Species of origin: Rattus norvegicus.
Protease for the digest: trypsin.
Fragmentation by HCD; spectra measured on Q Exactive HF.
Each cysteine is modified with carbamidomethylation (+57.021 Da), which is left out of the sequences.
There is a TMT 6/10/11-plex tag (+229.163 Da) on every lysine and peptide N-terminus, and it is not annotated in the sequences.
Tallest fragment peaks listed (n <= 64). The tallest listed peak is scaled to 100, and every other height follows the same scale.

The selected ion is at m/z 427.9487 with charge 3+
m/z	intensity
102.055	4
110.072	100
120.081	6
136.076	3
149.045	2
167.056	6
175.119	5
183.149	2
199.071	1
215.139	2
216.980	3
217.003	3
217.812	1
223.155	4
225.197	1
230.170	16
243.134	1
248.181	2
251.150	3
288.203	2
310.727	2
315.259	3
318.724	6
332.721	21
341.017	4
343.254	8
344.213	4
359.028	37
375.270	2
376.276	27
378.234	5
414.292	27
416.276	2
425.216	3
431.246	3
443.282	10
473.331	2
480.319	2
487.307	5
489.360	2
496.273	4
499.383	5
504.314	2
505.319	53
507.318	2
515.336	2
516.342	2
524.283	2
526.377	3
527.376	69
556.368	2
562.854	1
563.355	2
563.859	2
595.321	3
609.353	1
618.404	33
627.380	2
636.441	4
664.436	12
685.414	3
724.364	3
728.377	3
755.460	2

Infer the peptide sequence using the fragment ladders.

With a charge of 3+, the precursor at m/z 427.9487 amounts to 1280.824 Da as a neutral molecule.

y-ion ladder, read starting at the C-terminus, from H2O plus a proton (19.018):
y1 376.276: +357.258 = K(+229.16)
y2 505.319: +129.043 = E
y3 618.404: +113.085 = L/I
y4 755.460: +137.056 = H
What is left from the last y ion to MH+: 526.37 = residues not identified by this step

b ladder, read from the N-terminal end, beginning with a proton (1.007):
b1 343.254: +342.247 = L/I with the terminal +229.16
b2 414.292: +71.038 = A
b3 527.376: +113.084 = L/I
b4 664.436: +137.060 = H
Delta mass, final b ion to full peptide (MH+ minus water): 599.38 = residues not identified by this step

The peptide comes out as IALHIEK, calculated mass 1280.822 Da. Note that the steps do not separate L from I.

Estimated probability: 99%
Fragment matches: imm E (102.055); imm H (110.072); int. IE-CO (215.139); int. LH-CO (223.155); whole tag (230.170); int. IE (243.134); int. LH (251.150); a1 (315.259); b4^2 (332.721); b1 (343.254); y1 (376.276); y4^2 (378.234); b2 (414.292); y2-H2O (487.307); a3 (499.383); y2 (505.319); b3 (527.376); y3 (618.404); a4 (636.441); b4 (664.436); y4 (755.460)